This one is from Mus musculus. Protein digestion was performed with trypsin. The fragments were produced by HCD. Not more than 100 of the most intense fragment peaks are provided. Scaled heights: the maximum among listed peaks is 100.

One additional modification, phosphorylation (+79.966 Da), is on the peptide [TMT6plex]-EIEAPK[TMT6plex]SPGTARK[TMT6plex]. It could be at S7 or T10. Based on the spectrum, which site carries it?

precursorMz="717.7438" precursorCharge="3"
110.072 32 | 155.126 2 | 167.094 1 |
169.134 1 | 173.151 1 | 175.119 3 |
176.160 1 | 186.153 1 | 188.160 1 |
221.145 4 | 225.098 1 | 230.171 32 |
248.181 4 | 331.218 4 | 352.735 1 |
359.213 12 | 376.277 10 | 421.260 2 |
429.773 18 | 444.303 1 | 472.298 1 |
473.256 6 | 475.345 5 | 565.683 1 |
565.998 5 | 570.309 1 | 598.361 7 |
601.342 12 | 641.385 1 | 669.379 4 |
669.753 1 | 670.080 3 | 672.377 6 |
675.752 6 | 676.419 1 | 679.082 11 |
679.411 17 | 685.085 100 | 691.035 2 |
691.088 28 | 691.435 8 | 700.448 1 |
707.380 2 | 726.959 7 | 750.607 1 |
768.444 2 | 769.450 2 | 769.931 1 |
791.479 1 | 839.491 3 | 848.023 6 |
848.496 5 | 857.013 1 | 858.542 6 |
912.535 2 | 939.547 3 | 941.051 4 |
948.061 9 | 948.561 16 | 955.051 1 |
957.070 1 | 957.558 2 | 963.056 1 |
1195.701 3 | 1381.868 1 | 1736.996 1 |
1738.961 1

Result: site S7, [TMT6plex]-EIEAPK[TMT6plex]S[Phospho]PGTARK[TMT6plex]. The fragment evidence, y4^2 at 352.735, y6^2 at 429.773 and y6 at 858.542, agrees with S7 but not with T10.

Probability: 0.99
Ions assigned: 685.085 (prec-98^3), 230.171 (cleaved tag), 429.773 (y6^2), 601.342 (b3), 359.213 (b1), 376.277 (y1), 691.435 (y9-98^2), 726.959 (y10-98^2), 598.361 (b7-98^2), 672.377 (b4), 858.542 (y6), 848.023 (y12-98^2), 331.218 (a1), 839.491 (b12-98^2), 421.260 (y6-17^2), 472.298 (b2), 444.303 (a2), 1381.868 (y9-98), 791.479 (y11-98^2), 352.735 (y4^2)